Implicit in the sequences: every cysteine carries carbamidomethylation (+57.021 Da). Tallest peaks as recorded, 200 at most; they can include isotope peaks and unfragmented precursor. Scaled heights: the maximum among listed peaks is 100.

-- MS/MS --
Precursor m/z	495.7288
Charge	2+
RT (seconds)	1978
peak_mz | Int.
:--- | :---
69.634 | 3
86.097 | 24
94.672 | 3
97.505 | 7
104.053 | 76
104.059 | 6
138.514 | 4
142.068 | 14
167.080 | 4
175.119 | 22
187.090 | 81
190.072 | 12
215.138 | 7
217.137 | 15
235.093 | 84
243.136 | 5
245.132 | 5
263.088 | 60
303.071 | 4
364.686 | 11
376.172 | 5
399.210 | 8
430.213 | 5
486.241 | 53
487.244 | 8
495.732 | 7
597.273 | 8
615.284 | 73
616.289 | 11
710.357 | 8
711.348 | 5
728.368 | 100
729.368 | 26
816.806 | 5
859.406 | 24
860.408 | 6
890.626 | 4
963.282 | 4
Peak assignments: 175.119 (y1 +R), 399.210 (y3 +SH), 486.241 (y4 +S), 615.284 (y5 +E), 728.368 (y6 +L), 364.686 (y6^2), 859.406 (y7 +M), 430.213 (y7^2), 263.088 (b2 +MM), 376.172 (b3 +L), 597.273 (y5-18), 710.357 (y6-18), 711.348 (y6-17), 235.093 (a2), 215.138 (int LE-28), 217.137 (int ML-28), 243.136 (int LE), 245.132 (int ML), 86.097 (Imm-L/I), 104.053 (Imm-M), 487.244 (y4 13C), 616.289 (y5 13C), 729.368 (y6 13C), 860.408 (y7 13C)
Best hit: MMLESSHR
Certainty: high
Modifications: none
Calculated mass: 989.4423 Da
Cleavages seen: 6 of 7
Precursor neutral mass: 989.443 Da

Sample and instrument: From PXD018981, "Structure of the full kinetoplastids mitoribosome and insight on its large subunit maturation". The study covers Leishmania tarentolae and Trypanosoma cruzi cruzi. Enzyme used for proteolysis: trypsin. Instrument of acquisition: Q Exactive.